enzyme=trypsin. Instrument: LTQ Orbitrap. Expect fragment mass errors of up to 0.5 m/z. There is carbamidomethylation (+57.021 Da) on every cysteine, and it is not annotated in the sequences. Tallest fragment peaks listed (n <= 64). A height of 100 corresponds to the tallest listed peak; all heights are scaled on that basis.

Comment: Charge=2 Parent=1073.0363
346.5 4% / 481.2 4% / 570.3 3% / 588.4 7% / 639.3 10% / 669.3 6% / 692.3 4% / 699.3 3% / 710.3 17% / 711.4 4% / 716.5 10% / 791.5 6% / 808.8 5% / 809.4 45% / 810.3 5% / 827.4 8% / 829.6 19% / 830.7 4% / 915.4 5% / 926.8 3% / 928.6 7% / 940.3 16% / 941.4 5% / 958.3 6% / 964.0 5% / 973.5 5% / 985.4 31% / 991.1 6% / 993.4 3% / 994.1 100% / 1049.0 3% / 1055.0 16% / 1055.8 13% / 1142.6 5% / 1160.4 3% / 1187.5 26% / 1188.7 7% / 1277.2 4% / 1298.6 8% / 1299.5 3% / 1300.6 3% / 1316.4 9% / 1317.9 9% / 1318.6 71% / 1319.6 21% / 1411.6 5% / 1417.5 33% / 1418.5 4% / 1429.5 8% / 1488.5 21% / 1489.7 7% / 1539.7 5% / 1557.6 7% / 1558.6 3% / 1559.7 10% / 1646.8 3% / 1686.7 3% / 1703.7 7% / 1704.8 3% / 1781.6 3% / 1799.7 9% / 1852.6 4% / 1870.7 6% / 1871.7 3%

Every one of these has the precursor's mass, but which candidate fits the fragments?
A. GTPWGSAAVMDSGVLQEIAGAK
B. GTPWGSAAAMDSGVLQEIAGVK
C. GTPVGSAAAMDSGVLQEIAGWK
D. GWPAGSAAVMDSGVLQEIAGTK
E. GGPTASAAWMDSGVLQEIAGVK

Option A: GTPWGSAAVMDSGVLQEIAGAK.

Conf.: 0.99
Peak identities: y20++ (994.1), y13+ (1318.6), b9-H2O+ (809.4), y14+ (1417.5), y10+ (985.4), y12+ (1187.5), y13+ 13C (1319.6), y15+ (1488.5), y8+ (829.6), b8-H2O+ (710.3), b10-H2O+ (940.3), y7+ (716.5), b7-H2O+ (639.3), y16+ (1559.7), b14+ (1316.4), b18+ (1799.7), b9+ (827.4), b14-H2O+ (1298.6), b15+ (1429.5), y18+ (1703.7), y9+ (928.6), b16+ (1557.6), y6+ (588.4), y15+ 13C (1489.7), y12+ 13C (1188.7), b19+ (1870.7), b10+ (958.3), b16-H2O+ (1539.7), b15-H2O+ (1411.6), b9-H2O+ 13C (810.3), b10-H2O+ 13C (941.4), y14+ 13C (1418.5), b8-H2O+ 13C (711.4), b5-H2O+ (481.2), y8+ 13C (830.7), y13-H2O+ (1300.6), b12+ (1160.4), b16+ 13C (1558.6), y7-NH3+ (699.3), y17+ (1646.8), b14-H2O+ 13C (1299.5), y6-H2O+ (570.3), y18+ 13C (1704.8), b18-H2O+ (1781.6)